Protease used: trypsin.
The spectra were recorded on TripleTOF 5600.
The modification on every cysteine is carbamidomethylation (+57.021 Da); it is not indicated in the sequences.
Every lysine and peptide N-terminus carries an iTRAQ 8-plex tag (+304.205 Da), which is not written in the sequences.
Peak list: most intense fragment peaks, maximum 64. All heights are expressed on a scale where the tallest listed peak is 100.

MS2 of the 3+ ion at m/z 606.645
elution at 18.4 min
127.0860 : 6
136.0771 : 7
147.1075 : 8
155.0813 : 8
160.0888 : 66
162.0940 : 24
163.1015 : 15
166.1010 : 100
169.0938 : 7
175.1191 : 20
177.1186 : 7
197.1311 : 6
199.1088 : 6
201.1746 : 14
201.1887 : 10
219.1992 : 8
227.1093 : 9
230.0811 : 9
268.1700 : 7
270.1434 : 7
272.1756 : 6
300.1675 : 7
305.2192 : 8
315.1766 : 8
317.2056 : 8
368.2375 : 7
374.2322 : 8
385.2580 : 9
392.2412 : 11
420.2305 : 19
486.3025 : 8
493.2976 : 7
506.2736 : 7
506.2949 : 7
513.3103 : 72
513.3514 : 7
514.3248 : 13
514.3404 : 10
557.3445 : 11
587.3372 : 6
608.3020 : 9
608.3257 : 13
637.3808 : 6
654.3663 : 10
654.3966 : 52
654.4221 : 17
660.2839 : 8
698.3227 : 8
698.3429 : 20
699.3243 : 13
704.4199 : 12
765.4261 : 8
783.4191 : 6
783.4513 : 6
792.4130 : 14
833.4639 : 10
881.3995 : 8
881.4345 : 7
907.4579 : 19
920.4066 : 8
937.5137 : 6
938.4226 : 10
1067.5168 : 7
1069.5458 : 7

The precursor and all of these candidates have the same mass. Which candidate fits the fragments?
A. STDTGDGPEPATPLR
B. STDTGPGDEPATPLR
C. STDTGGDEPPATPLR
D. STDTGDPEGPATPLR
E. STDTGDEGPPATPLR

STDTGDGPEPATPLR, listed as A.

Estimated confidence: very strong, 99%
Interpreted peaks:
654.40 y6
175.12 y1
608.33 b3
392.24 b1
557.34 y5
938.42 b7
385.26 y3
486.30 y4
765.43 y7-H2O
881.40 b6
493.30 b2
783.45 y7
937.51 y9